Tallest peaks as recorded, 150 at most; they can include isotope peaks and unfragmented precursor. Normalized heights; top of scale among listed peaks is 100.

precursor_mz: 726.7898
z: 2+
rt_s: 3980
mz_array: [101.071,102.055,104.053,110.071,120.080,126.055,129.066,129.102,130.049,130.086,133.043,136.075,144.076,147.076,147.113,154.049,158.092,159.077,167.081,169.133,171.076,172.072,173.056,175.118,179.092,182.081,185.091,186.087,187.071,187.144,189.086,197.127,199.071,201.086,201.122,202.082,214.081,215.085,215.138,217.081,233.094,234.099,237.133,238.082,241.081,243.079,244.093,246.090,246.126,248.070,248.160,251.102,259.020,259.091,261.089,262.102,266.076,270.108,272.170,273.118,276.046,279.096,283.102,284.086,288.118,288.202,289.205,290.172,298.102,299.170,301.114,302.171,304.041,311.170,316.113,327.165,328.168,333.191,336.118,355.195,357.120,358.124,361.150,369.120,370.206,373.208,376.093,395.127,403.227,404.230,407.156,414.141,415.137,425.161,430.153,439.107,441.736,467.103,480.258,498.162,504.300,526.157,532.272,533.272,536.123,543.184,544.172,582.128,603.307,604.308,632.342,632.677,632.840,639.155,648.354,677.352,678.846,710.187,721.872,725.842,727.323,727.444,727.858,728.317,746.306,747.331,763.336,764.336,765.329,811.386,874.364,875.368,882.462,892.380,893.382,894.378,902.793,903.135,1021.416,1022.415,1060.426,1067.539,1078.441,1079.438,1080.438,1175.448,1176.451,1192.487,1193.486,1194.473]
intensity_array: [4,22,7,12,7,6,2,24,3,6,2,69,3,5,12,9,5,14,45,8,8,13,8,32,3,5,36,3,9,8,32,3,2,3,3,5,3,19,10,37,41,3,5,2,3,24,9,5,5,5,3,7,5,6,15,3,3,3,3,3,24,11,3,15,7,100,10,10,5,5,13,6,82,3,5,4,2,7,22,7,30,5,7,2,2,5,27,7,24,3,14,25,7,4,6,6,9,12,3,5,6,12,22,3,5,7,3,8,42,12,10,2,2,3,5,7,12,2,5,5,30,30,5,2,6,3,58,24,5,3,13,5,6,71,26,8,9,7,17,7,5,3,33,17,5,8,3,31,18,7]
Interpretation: EMNGEEC[+57.0215]AEDLR
Confidence: 99%
Modifications: carbamidomethylation on C7 | Monoisotopic mass: 1451.5657 Da | Explained intensity: 48% | Backbone bonds with an ion: 10 of 11 | Protein match: DNA-binding protein Ikaros (IKZF1, Q13422) | Taxon: Homo sapiens | Precursor neutral mass: 1451.565 Da | Order not shown by the fragments: E1-M2
Interpreted peaks: 102.055: a1+; 104.053: imm. M; 133.043: imm. C(cam); 144.076: int. NG-CO; 158.092: y1-NH3+; 159.077: int. GE-CO; 172.072: int. NG; 175.118: y1+; 187.071: int. GE; 201.086: int. AE; 233.094: a2+; 234.099: a2+ iso1; 241.081: int. EE-H2O; 243.079: b2-H2O+; 246.090: int. MN; 259.091: int. EE; 261.089: b2+; 283.102: int. NGE-H2O; 288.202: y2+; 289.205: y2+ iso1; 298.102: int. GEE-H2O; 301.114: int. NGE; 316.113: int. GEE; 357.120: b3-H2O+; 358.124: b3-H2O+ iso1; 403.227: y3+; 404.230: y3+ iso1; 414.141: b4-H2O+; 430.153: int. NGEE; 532.272: y4+; 533.272: y4+ iso1; 543.184: b5-H2O+; 544.172: b5-NH3+; 603.307: y5+; 604.308: y5+ iso1; 746.306: y6-NH3+; 763.336: y6+; 764.336: y6+ iso1; 874.364: y7-H2O+; 875.368: y7-H2O+ iso1; 892.380: y7+; 893.382: y7+ iso1; 894.378: y7+ iso2; 1021.416: y8+; 1022.415: y8+ iso1; 1060.426: y9-H2O+; 1078.441: y9+; 1079.438: y9+ iso1; 1080.438: y9+ iso2; 1175.448: y10-NH3+; 1176.451: y10-NH3+ iso1; 1192.487: y10+; 1193.486: y10+ iso1

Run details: Source species: Homo sapiens. Sample details: strain: K562; treatment: none (nuclear proteome); extract: nuclear extract, FASP digest; method: label-free, UPS2 spike-in. Fragment ions were generated by HCD.